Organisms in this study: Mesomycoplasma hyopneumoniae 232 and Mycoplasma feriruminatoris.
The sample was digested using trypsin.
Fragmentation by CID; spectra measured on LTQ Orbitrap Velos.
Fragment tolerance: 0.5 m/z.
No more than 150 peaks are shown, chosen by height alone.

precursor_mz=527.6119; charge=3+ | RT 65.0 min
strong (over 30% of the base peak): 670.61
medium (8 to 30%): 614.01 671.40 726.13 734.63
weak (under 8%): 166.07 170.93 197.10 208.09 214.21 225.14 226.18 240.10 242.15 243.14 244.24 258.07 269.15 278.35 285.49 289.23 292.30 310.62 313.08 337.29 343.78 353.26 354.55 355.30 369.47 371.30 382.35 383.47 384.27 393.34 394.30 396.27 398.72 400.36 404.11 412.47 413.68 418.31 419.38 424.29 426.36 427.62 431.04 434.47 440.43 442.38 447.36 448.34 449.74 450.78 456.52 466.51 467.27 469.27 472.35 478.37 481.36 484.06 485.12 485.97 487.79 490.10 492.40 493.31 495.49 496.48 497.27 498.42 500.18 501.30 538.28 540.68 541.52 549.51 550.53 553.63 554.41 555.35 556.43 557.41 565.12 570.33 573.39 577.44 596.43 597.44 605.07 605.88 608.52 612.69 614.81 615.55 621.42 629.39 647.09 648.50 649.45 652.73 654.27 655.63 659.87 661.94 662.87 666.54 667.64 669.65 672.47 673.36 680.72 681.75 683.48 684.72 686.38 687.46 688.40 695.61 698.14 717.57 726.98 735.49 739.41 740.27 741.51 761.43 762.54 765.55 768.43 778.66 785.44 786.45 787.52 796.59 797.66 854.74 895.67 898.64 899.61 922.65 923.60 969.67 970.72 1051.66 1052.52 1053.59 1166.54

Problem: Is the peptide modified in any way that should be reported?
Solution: No.

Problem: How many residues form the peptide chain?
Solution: The peptide is 13 residues long.

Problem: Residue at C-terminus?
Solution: Arginine, R.

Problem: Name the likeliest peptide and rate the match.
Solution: IQLEQALVMHENR
Confidence: confident
Other contenders: none

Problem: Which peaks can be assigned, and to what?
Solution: 670.61: y11^2, 614.01: y10^2, 726.13: y12-NH3^2, 734.63: y12^2, 242.15: b2, 686.38: y5, 605.07: y10-H2O^2, 549.51: y9^2, 555.35: y4, 225.14: b2-NH3, 785.44: y6, 786.45: y6+i, 687.46: y5+i, 556.43: y4+i

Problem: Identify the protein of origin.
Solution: F0F1 ATP synthase subunit beta (FEF30_02980, A0ABD4SXH8, Mesomycoplasma hyopneumoniae), residues 24 to 36 (not unique: other genes encoding it, 1).

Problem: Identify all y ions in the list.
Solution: y4, y5, y6, y9, y10, y11 and y12.